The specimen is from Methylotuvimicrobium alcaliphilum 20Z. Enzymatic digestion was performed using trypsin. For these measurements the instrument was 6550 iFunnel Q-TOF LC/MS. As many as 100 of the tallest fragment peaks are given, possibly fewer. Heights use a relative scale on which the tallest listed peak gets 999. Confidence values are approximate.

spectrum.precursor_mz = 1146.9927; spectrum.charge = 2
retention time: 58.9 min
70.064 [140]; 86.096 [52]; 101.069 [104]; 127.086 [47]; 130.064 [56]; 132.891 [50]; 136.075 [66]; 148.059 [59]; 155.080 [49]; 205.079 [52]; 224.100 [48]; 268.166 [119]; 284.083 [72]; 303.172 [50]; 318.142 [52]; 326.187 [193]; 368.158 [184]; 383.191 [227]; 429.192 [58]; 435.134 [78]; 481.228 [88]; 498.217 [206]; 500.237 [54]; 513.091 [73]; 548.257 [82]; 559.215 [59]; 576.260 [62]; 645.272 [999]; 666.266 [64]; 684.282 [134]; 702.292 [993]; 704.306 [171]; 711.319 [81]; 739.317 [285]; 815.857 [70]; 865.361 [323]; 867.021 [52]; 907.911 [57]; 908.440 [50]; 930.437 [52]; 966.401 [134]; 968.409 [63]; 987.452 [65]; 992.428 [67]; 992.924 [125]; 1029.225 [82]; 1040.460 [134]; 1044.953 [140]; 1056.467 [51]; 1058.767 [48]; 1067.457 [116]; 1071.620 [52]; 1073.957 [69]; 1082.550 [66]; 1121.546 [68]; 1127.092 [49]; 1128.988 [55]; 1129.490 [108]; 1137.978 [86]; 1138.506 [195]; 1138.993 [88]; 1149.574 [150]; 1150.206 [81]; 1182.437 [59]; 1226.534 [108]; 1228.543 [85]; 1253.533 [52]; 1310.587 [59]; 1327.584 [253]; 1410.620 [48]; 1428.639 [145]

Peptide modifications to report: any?
No modification to report.

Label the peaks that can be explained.
y6	645.272
y7	702.292
y8	865.361
b6	739.317
b11	1327.584
internal GPLD	383.191
internal PLDDG	498.217
b3	368.158
b12	1428.639
b18(2+)	1044.953
immonium P	70.064
b9	1040.460
y9	966.401
y7-H2O	684.282
internal GPL	268.166
y10	1067.457
b10	1226.534
parent-H2O(2+)	1137.978
a5	548.257
a6	711.319
y4	435.134
b14-H2O(2+)	815.857
immonium Y	136.075
b17(2+)	987.452
b5	576.260
y1	148.059
immonium L/I	86.096
internal YPG	318.142
y2	205.079
y11	1253.533
y19-H2O(2+)	1056.467
internal PG	155.080
b12-H2O	1410.620
internal PG-CO	127.086

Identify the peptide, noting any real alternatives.
YFGAHYPGFWTTYGPLDDGE (confidence 99%)

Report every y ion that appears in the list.
y1, y2, y4, y6, y7, y8, y9, y10 and y11.

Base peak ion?
m/z: 645.272 | Ion: y6 | Description: the last 6 residues (PLDDGE), charge 1+

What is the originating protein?
Exosortase system-associated protein, TIGR04073 family (MEALZ_0585, G4SZZ2), residues 118 to 137.